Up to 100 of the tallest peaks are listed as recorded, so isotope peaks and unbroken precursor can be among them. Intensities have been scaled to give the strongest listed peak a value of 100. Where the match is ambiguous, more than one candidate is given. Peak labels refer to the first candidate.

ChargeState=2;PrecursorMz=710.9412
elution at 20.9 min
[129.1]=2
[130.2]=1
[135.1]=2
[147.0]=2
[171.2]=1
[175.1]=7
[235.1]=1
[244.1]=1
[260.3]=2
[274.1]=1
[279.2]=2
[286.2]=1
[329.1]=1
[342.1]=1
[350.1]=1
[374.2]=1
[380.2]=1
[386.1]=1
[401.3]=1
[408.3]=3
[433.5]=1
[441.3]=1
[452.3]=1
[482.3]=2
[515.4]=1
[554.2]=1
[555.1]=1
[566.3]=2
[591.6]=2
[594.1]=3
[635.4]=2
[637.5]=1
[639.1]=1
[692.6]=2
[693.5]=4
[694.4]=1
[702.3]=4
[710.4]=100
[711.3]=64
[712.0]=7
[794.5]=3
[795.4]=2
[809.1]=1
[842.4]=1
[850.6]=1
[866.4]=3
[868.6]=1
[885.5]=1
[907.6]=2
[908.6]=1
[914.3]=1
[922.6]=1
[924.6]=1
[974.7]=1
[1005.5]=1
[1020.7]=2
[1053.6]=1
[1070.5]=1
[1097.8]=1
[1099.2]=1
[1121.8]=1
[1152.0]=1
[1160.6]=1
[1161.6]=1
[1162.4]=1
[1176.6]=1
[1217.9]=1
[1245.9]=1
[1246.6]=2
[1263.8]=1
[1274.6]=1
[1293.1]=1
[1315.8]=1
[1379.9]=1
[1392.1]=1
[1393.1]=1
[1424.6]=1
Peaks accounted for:
m/z 175.1: y1
m/z 702.3: precursor-18(2+)
m/z 794.5: y6
m/z 1246.6: b11
m/z 907.6: y7
m/z 1020.7: y8
m/z 795.4: y6 isotope
m/z 401.3: b4
m/z 908.6: y7 isotope
m/z 868.6: b8
m/z 286.2: y2-17
m/z 850.6: b8-18
m/z 1005.5: b9
m/z 1121.8: y9
m/z 1217.9: y10-18
Top candidate: KGNTLLLQHLKR
How sure: firm, 99%
Calculated monoisotopic mass: 1419.8674 Da
Backbone bonds with an ion: 7 of 11
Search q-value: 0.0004
Protein match: Ubiquitin-conjugating enzyme E2 Q1 (UBE2Q1, Q7Z7E8)
Taxon: Homo sapiens
Observed mass: 1419.868 Da
Order not fixed by the main ion series: K1-N3, L7-Q8, L10-K11

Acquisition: The sample is from Homo sapiens. Conditions of this sample: strain: HEK; material: cell lysate; extract: GFP-Trap immunoprecipitation, on-bead trypsin/LysC digest; time: 2 days after transfection. Proteins were proteolysed with trypsin. Measured on Orbitrap Fusion (HCD). Fragment m/z values are accurate only to about 0.5.